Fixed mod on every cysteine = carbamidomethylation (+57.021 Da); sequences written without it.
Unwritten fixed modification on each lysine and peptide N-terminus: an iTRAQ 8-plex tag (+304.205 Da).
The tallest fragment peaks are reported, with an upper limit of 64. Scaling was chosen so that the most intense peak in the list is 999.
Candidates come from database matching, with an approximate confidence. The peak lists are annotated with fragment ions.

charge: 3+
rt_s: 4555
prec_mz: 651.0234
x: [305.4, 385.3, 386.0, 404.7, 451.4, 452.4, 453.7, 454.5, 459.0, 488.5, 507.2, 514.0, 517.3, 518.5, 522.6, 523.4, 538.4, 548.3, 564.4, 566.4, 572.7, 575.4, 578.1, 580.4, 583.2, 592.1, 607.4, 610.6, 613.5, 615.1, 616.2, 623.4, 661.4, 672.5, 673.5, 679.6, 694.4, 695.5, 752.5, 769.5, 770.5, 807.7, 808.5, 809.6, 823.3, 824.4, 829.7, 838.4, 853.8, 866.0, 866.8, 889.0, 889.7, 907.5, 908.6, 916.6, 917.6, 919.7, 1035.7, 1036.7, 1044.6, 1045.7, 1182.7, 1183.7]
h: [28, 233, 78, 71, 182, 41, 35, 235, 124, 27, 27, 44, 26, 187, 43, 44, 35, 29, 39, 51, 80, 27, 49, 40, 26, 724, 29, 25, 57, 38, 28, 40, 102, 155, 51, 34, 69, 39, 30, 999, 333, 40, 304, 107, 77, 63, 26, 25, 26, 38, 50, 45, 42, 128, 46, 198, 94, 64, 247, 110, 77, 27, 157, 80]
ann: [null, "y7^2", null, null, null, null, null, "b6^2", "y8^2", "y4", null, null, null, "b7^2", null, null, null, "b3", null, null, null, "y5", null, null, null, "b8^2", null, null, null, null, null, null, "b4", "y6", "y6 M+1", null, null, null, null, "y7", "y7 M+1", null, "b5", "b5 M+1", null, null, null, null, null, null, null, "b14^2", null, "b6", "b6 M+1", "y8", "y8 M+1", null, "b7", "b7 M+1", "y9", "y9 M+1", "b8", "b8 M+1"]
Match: AGDLFVQFPPSELAR
Match confidence: 99%
Alternative assignments: none close
Modifications: only the fixed ones | Chemical formula: C83[13C]7H139N22[15N]O25 | Mass error: -1.7 ppm | Bond coverage: 10 of 14 | Order not shown by the fragments: A1-D3, E12-A14

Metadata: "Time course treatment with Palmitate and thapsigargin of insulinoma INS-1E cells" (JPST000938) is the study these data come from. The specimen is from Rattus rattus. Sample details: material: INS-1E insulinoma cells; strain: INS-1E. Protease: trypsin. MS2 spectra: CID, acquired on LTQ Orbitrap Velos. Fragment tolerance: 0.5 m/z.